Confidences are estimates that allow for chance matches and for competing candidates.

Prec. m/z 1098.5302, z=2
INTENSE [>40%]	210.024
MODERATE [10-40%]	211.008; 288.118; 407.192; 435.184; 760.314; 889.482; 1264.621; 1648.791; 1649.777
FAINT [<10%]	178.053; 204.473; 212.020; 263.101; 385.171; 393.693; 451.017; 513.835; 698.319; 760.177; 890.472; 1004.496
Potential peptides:
1. TADFIPGETPYDPLAEFANK: fairly high, 90%
Mods: none | Formula: C101H146N22O33 | Calculated monoisotopic mass: 2195.0423 Da | Share of listed intensity explained: 38% | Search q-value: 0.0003 | Order taken from the database: T1-D3, P6-T9, P10-Y11, P13-K20
Fragment assignments:
mz,ion
288.12,b3
385.17,internal-PGET
407.19,a4
435.18,b4
889.48,y8
1004.50,y9
1264.62,y11
1648.79,y15

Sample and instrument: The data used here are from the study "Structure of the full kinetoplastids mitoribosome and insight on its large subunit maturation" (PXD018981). Species listed for the study: Leishmania tarentolae and Trypanosoma cruzi cruzi. Protease used: trypsin. The measurements were made on Q Exactive.